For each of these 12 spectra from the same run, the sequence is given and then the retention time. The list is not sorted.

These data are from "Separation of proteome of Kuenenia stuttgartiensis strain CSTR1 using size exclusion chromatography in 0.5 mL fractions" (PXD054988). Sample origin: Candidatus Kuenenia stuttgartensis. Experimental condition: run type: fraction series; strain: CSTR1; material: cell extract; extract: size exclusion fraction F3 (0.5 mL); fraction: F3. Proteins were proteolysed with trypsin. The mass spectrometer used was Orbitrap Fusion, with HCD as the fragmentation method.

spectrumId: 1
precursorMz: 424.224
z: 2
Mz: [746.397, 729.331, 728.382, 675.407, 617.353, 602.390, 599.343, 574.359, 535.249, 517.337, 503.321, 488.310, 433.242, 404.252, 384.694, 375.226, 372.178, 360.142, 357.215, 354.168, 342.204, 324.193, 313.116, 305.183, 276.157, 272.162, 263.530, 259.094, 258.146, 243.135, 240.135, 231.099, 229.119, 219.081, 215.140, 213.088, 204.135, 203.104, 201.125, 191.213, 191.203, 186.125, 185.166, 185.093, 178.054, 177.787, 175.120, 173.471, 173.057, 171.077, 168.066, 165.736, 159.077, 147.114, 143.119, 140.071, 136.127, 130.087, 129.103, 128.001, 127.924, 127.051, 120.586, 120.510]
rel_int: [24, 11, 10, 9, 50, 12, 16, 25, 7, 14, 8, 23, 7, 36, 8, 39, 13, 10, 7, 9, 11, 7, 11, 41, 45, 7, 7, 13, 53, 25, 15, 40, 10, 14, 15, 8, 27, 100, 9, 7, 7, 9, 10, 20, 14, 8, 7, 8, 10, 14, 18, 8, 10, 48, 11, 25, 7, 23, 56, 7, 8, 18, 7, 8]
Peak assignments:
- y1, 147.114
- y2, 276.157
- y3, 375.226
- y4, 488.310
- y5, 617.353
- y6, 746.397
- b2, 231.099
- b3, 360.142
- y1-H2O, 129.103
- y1-NH3, 130.087
- y2-H2O, 258.146
- y3-H2O, 357.215
- y5-H2O, 599.343
- y6-H2O, 728.382
- b2-H2O, 213.088
- a2, 203.104
- int VE-CO, 201.125
- int EL-CO, 215.140
- int VE, 229.119
- int EL, 243.135
- int EE, 259.094
- int ELV-H2O, 324.193
- int ELV, 342.204
- int EEL-H2O, 354.168
- int EEL, 372.178
Proposed sequence: TEELVEK
Reliability: 99%
Retention time: 13.7 min

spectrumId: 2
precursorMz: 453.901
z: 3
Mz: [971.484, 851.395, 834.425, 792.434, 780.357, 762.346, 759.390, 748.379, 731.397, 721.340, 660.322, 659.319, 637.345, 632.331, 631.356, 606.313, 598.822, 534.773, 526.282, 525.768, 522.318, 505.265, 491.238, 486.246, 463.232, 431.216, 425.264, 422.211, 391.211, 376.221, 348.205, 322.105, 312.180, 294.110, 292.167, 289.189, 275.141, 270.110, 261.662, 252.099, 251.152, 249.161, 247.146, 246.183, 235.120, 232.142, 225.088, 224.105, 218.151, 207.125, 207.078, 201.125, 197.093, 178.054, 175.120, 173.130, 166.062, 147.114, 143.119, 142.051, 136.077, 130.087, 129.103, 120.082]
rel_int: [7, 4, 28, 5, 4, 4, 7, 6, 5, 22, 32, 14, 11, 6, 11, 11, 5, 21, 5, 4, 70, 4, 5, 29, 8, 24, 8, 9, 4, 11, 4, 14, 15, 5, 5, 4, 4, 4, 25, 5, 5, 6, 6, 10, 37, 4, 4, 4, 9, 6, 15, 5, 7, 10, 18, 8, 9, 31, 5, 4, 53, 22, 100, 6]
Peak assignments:
- y1, 147.114
- y2, 218.151
- y3, 289.189
- y4, 376.221
- y5, 505.265
- y6, 606.313
- y7, 721.340
- y8, 834.425
- y9, 971.484
- y9 2+, 486.246
- y10 2+, 534.773
- y11 2+, 598.822
- b2, 292.167
- b4, 526.282
- y1-H2O, 129.103
- y1-NH3, 130.087
- y2-NH3, 201.125
- y10-H2O 2+, 525.768
- b2-NH3, 275.141
- int PHL, 348.205
- int PHLD, 463.232
- immonium Y, 136.077
Proposed sequence: YKPHLDTESAAK
Reliability: 99%
Retention time: 16.2 min

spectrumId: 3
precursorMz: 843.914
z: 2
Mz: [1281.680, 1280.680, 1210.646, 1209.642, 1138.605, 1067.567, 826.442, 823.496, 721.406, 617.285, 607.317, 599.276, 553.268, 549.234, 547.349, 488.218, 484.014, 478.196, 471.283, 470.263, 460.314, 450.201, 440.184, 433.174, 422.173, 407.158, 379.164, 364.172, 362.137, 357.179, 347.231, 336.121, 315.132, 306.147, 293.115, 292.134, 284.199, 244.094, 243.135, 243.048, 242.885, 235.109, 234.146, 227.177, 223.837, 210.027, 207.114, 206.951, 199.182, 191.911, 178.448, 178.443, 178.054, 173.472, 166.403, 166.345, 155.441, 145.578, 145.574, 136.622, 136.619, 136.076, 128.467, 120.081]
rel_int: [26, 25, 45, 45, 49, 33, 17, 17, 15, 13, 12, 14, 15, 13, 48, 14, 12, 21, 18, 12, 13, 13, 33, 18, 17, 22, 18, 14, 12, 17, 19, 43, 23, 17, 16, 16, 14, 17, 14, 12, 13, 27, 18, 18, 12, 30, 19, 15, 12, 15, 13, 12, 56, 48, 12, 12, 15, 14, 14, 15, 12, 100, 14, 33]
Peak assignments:
- y2, 234.146
- y3, 347.231
- y4, 460.314
- y5, 547.349
- y7, 823.496
- y9, 1067.567
- y10, 1138.605
- y11, 1209.642
- y12, 1280.680
- b3, 336.121
- b4, 407.158
- b5, 478.196
- b6, 549.234
- a4, 379.164
- a5, 450.201
- int YAA, 306.147
- immonium Y, 136.076
- y11 13C, 1210.646
- y12 13C, 1281.680
Proposed sequence: GDYAAAADEYISLLSK
Reliability: 99%
Retention time: 32.2 min

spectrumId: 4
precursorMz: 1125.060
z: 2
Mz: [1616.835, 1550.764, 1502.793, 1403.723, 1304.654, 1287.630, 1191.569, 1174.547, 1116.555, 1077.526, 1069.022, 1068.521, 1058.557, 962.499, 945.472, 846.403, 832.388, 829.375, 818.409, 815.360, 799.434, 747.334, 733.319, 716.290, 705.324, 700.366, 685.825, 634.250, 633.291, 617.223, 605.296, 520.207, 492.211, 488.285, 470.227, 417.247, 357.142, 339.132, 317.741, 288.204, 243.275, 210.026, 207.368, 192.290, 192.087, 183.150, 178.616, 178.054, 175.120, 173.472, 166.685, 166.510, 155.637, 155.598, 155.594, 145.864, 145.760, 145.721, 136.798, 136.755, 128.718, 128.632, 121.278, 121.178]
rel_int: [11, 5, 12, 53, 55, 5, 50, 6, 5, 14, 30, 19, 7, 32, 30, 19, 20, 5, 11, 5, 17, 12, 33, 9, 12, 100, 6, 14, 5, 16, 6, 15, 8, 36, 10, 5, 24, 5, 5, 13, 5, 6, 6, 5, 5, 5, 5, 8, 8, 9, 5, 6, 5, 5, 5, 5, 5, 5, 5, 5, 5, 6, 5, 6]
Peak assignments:
- y1, 175.120
- y2, 288.204
- y3, 417.247
- y4, 488.285
- y6, 700.366
- y7, 799.434
- y8, 962.499
- y9, 1077.526
- y10, 1191.569
- y11, 1304.654
- y12, 1403.723
- y13, 1502.793
- y14, 1616.835
- y19 2+, 1068.521
- b5, 470.227
- b6, 633.291
- b7, 747.334
- b8, 846.403
- b9, 945.472
- b10, 1058.557
- b12, 1287.630
- y10-NH3, 1174.547
- b8-NH3, 829.375
- a2, 183.150
- a6, 605.296
- a8, 818.409
- prec-NH3 2+, 1116.555
- int PGSD, 357.142
- int DYNV, 492.211
- int PGSDY, 520.207
- int PGSDYN, 634.250
- y19 2+ 13C, 1069.022
Proposed sequence: IPGSDYNVVINDYVPDAELR
Reliability: 99%
Retention time: 30.2 min

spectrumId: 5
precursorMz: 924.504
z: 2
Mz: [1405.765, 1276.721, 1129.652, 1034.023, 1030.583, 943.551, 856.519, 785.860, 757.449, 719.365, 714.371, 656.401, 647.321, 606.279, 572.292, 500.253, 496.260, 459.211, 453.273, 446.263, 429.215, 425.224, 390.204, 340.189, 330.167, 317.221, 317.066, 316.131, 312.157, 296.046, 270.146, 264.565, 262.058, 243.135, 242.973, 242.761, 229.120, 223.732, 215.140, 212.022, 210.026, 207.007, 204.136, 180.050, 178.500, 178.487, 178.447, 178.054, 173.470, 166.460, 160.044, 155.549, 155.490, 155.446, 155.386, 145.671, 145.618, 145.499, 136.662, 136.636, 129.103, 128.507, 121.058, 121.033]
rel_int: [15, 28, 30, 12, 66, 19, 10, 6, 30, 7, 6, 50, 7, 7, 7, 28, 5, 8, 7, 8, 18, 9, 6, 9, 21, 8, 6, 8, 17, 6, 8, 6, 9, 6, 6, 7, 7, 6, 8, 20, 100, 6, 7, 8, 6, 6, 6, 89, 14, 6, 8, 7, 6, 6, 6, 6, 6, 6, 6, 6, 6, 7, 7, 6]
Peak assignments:
- y2, 204.136
- y3, 317.221
- y4, 446.263
- y6, 656.401
- y7, 757.449
- y8, 856.519
- y9, 943.551
- y10, 1030.583
- y11, 1129.652
- y12, 1276.721
- y13, 1405.765
- b2, 229.120
- b3, 330.167
- b5, 572.292
- b6, 719.365
- y1-H2O, 129.103
- b3-H2O, 312.157
- int PLE, 340.189
- int LEF, 390.204
- int PLEL, 453.273
- int DTLE, 459.211
Proposed sequence: LDTLEFVSSVTPLELGK
Reliability: 99%
Retention time: 33.9 min

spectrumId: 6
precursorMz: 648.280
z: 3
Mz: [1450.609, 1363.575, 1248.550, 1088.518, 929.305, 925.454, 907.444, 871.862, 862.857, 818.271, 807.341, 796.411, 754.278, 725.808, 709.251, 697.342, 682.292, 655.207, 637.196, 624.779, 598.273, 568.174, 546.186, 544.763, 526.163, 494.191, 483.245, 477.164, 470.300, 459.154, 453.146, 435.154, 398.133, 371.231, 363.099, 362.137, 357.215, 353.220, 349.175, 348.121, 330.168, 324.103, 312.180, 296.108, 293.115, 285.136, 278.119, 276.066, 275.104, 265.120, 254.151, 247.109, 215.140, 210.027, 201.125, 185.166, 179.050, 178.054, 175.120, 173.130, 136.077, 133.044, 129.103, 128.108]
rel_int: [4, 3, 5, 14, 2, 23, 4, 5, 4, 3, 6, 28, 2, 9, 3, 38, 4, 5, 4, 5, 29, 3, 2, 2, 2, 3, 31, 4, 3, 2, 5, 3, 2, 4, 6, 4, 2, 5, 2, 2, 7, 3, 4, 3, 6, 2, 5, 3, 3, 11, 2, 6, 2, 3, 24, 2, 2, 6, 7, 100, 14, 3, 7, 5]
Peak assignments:
- y1, 175.120
- y2, 312.180
- y4, 483.245
- y5, 598.273
- y6, 697.342
- y6 2+, 349.175
- y7, 796.411
- y8, 925.454
- y9, 1088.518
- y9 2+, 544.763
- y10, 1248.550
- y10 2+, 624.779
- y11, 1363.575
- y11 2+, 682.292
- y12, 1450.609
- y12 2+, 725.808
- y13 2+, 807.341
- y14 2+, 871.862
- b2, 201.125
- b3, 330.168
- y8-H2O, 907.444
- y14-H2O 2+, 862.857
- a2, 173.130
- int EY-CO, 265.120
- int EY-H2O, 275.104
- int DC[Carbamidomethyl], 276.066
- int EY, 293.115
- int C[Carbamidomethyl]Y-CO, 296.108
- int C[Carbamidomethyl]Y, 324.103
- int SDC[Carbamidomethyl], 363.099
- int C[Carbamidomethyl]YE, 453.146
- int YSDC[Carbamidomethyl], 526.163
- int DC[Carbamidomethyl]YE, 568.174
- immonium C(cam), 133.044
- immonium Y, 136.077
Proposed sequence: SIEYSDC[Carbamidomethyl]YEVVDGNHR
Reliability: 99%
Retention time: 20.3 min

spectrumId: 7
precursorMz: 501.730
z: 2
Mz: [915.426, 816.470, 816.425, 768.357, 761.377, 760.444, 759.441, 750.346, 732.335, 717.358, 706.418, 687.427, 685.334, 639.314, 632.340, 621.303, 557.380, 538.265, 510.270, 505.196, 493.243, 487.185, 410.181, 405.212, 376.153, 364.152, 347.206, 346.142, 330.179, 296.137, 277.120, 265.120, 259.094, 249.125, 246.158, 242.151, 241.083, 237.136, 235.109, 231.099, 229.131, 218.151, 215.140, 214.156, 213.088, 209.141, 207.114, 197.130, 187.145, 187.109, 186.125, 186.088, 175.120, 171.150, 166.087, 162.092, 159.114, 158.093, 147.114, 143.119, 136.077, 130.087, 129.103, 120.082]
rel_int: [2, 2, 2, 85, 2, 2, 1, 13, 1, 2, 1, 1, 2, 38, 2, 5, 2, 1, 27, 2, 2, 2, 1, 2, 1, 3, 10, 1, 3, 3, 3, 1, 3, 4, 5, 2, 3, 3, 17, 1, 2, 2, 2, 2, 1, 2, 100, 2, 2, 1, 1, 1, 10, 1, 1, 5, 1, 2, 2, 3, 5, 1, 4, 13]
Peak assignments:
- y1, 175.120
- y2, 246.158
- y3, 347.206
- y4, 510.270
- y5, 639.314
- y6, 768.357
- y7, 915.426
- b2, 235.109
- b3, 364.152
- y1-NH3, 158.093
- y2-NH3, 229.131
- y3-NH3, 330.179
- y4-NH3, 493.243
- y5-H2O, 621.303
- y6-H2O, 750.346
- b3-H2O, 346.142
- a2, 207.114
- int EE-CO, 231.099
- int EE-H2O, 241.083
- int FE-CO, 249.125
- int EE, 259.094
- int YT, 265.120
- int FE, 277.120
- immonium F, 120.082
- immonium Y, 136.077
Proposed sequence: SFEEYTAR
Reliability: 99%
Retention time: 17.6 min

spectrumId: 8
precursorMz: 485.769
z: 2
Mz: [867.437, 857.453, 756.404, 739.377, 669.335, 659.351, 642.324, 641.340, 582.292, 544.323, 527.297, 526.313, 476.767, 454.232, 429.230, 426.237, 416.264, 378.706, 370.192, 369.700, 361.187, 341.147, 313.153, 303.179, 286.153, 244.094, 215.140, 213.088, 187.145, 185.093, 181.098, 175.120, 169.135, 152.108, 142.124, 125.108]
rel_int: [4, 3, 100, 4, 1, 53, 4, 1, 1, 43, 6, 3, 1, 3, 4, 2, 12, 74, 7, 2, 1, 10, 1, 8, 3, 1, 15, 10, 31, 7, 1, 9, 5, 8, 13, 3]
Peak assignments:
- y1, 175.120
- y2, 303.179
- y3, 416.264
- y4, 544.323
- y5, 659.351
- y6, 756.404
- y6 2+, 378.706
- y7, 857.453
- y7 2+, 429.230
- b2, 215.140
- y2-NH3, 286.153
- y4-H2O, 526.313
- y4-NH3, 527.297
- y5-H2O, 641.340
- y5-NH3, 642.324
- y6-NH3, 739.377
- y6-H2O 2+, 369.700
- y6-NH3 2+, 370.192
- a2, 187.145
- prec-H2O 2+, 476.767
- int PD-CO, 185.093
- int PD, 213.088
- int DQ, 244.094
- int PDQ, 341.147
- int PDQI, 454.232
- int PDQIQ, 582.292
Proposed sequence: LTPDQIQR
Reliability: 99%
Retention time: 16.0 min

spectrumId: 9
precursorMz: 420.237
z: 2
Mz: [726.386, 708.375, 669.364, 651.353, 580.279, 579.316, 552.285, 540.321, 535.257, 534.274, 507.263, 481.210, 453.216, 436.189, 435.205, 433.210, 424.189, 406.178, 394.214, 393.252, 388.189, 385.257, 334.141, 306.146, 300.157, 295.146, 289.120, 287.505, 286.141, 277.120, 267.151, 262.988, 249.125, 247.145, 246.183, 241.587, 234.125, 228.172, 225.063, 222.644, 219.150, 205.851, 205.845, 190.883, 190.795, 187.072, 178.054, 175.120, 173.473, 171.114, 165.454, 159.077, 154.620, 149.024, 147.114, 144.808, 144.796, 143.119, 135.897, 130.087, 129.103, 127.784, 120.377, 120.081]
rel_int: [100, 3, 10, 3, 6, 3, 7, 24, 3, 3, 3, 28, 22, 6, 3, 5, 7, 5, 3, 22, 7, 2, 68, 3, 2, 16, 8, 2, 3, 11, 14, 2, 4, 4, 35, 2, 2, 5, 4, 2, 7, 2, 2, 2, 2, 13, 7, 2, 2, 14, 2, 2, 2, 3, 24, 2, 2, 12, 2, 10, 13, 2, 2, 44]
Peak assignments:
- y1, 147.114
- y2, 246.183
- y3, 393.252
- y4, 540.321
- y5, 669.364
- y6, 726.386
- b2, 171.114
- b3, 300.157
- y1-H2O, 129.103
- y1-NH3, 130.087
- y2-H2O, 228.172
- y5-H2O, 651.353
- y6-H2O, 708.375
- a2, 143.119
- int GE-CO, 159.077
- int GE, 187.072
- int FV-CO, 219.150
- int FV, 247.145
- int EF-CO, 249.125
- int FF-CO, 267.151
- int EF, 277.120
- int FF, 295.146
- int GEF, 334.141
- int FFV, 394.214
- int EFF-H2O, 406.178
- int EFF, 424.189
- int GEFF, 481.210
- immonium F, 120.081
Proposed sequence: IGEFFVK
Reliability: 99%
Retention time: 23.9 min

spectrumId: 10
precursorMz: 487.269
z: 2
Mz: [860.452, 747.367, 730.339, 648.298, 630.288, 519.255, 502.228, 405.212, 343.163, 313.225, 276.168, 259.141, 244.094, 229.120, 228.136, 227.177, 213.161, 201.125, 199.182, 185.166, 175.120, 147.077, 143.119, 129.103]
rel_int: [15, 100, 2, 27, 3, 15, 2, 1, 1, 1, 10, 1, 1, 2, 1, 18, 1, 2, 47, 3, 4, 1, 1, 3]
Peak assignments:
- y1, 175.120
- y2, 276.168
- y3, 405.212
- y4, 519.255
- y5, 648.298
- y6, 747.367
- y7, 860.452
- b2, 227.177
- y2-NH3, 259.141
- y4-NH3, 502.228
- y5-H2O, 630.288
- y6-NH3, 730.339
- a2, 199.182
- int IV-CO, 185.166
- int VE-CO, 201.125
- int IV, 213.161
- int VE, 229.120
- int EN, 244.094
- int VEN, 343.163
Proposed sequence: IIVENETR
Reliability: 99%
Retention time: 15.2 min

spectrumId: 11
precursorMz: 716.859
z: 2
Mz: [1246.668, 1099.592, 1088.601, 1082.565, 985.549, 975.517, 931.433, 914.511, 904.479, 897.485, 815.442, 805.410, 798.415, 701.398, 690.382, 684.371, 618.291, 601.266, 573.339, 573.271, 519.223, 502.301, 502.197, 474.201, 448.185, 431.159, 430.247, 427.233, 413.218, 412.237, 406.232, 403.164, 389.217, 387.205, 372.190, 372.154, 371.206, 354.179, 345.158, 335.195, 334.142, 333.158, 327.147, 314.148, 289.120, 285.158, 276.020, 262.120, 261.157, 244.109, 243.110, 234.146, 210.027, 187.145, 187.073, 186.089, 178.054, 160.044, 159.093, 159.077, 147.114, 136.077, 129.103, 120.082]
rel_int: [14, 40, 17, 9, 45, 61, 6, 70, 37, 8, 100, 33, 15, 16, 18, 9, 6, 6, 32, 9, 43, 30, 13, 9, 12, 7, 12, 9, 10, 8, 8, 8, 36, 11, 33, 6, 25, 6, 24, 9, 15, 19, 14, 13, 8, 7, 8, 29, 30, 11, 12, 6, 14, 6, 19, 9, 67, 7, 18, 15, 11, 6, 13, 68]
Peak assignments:
- y1, 147.114
- y2, 261.157
- y3, 389.217
- y4, 502.301
- y5, 573.339
- y6, 701.398
- y7, 815.442
- y8, 914.511
- y9, 985.549
- y10, 1099.592
- y11, 1246.668
- b2, 187.073
- b3, 334.142
- b4, 448.185
- b5, 519.223
- b6, 618.291
- b9, 931.433
- y1-H2O, 129.103
- y3-H2O, 371.206
- y3-NH3, 372.190
- y6-NH3, 684.371
- y7-NH3, 798.415
- y8-NH3, 897.485
- y10-NH3, 1082.565
- b4-NH3, 431.159
- b5-NH3, 502.197
- b6-NH3, 601.266
- a2, 159.077
- int NA, 186.089
- int NQ, 243.110
- int FN, 262.120
- int NAV, 285.158
- int NQA, 314.148
- int AFN, 333.158
- int AVNQ, 413.218
- int NQAI, 427.233
- immonium F, 120.082
Proposed sequence: DAFNAVNQAIQNK
Reliability: 99%
Retention time: 24.0 min

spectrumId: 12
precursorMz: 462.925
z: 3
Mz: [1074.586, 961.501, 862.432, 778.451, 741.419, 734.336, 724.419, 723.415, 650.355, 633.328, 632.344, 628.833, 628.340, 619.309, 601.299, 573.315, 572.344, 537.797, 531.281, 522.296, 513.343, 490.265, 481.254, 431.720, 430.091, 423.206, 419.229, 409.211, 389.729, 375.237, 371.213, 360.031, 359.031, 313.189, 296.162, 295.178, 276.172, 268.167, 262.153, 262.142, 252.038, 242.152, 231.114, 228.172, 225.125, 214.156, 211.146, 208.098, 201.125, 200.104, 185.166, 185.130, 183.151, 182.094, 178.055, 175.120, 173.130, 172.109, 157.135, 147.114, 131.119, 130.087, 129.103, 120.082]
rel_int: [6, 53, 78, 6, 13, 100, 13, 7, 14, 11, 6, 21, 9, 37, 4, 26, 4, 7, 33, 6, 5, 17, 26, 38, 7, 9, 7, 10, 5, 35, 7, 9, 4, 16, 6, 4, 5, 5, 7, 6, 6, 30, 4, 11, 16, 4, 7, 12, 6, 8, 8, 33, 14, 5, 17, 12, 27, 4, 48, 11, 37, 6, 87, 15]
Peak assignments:
- y1, 175.120
- y2, 262.153
- y3, 375.237
- y4, 490.265
- y5, 619.309
- y6, 734.336
- y7, 862.432
- y7 2+, 431.720
- y8, 961.501
- y8 2+, 481.254
- y9, 1074.586
- y9 2+, 537.797
- y10 2+, 573.315
- b2, 242.152
- b3, 313.189
- y5-H2O, 601.299
- y7-NH3 2+, 423.206
- y11-H2O 2+, 628.340
- y11-NH3 2+, 628.833
- b2-NH3, 225.125
- b3-H2O, 295.178
- b3-NH3, 296.162
- a2, 214.156
- int AI-CO, 157.135
- int QA-CO, 172.109
- int LS-CO, 173.130
- int AI, 185.130
- int QA, 200.104
- int LS, 201.125
- int VK, 228.172
Proposed sequence: LQAIVKDEDLSR
Reliability: 99%
Retention time: 18.6 min